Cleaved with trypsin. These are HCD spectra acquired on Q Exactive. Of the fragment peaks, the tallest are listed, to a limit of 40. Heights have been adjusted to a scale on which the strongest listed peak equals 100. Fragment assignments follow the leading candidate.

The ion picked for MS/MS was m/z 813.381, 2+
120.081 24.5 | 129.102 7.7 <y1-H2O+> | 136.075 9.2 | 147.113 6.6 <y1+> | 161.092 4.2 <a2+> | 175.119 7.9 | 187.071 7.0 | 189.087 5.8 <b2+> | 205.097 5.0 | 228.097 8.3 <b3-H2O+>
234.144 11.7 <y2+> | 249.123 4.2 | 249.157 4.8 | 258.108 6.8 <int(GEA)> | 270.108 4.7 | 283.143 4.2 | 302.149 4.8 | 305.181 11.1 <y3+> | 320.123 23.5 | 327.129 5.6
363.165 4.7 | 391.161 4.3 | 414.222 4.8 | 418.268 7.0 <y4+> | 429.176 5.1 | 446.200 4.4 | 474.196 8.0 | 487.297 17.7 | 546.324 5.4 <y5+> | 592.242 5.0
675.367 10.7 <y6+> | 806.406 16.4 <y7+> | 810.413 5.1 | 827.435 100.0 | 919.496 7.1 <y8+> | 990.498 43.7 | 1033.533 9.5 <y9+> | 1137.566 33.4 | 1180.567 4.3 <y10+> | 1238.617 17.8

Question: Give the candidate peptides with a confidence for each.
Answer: STGEAM(ox)NLMEQLASK (prob. 99%)

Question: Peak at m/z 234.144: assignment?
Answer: For m/z 234.144, the assignment is y2+: the last 2 residues (SK), charge 1+.